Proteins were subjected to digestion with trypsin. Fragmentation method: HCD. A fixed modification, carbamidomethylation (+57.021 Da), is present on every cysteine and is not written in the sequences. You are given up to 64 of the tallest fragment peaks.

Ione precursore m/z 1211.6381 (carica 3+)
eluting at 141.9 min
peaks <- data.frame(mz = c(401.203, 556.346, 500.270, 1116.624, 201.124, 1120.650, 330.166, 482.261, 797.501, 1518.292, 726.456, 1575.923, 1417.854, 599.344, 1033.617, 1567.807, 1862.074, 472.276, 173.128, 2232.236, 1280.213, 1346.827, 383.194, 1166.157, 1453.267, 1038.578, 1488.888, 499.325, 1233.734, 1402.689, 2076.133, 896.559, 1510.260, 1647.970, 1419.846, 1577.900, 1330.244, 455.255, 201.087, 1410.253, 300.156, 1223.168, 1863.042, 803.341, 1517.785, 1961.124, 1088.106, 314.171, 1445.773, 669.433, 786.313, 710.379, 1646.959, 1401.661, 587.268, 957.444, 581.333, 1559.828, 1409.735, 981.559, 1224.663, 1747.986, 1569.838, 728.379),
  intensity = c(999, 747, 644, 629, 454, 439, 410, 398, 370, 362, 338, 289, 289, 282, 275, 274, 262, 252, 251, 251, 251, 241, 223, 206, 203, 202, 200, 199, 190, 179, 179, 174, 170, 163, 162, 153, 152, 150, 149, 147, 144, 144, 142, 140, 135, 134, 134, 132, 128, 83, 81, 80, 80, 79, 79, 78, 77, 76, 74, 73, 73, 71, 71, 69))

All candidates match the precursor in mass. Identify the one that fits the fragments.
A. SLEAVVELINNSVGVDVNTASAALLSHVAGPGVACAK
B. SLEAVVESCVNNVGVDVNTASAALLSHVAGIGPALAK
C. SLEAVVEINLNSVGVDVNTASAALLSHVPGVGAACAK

SLEAVVESCVNNVGVDVNTASAALLSHVAGIGPALAK, listed as B. Totals of matched b and y ions: 8 for A, 33 for B and 8 for C.

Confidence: 0.99
Peak identities: y5 = 499.325; y6 = 556.346; y7 = 669.433; y8 = 726.456; y10 = 896.559; y11 = 1033.617; y12 = 1120.650; y13 = 1233.734; y14 = 1346.827; y15 = 1417.854; y16 = 1488.888; y17 = 1575.923; y18 = 1646.959; y21 = 1961.124; y22 = 2076.133; y22++ = 1038.578; y23++ = 1088.106; y24 = 2232.236; y24++ = 1116.624; y25++ = 1166.157; y26++ = 1223.168; y27++ = 1280.213; y29++ = 1409.735; y30++ = 1453.267; y31++ = 1517.785; b2 = 201.124; b3 = 330.166; b4 = 401.203; b5 = 500.270; b6 = 599.344; b7 = 728.379; b13 = 1401.661; b32++ = 1567.807; b4-H2O = 383.194; b5-H2O = 482.261; b6-H2O = 581.333; b7-H2O = 710.379; b9-H2O = 957.444; a2 = 173.128; a5 = 472.276; internal EA = 201.087; internal EAV = 300.156; internal LEA = 314.171; y31++ M+1 = 1518.292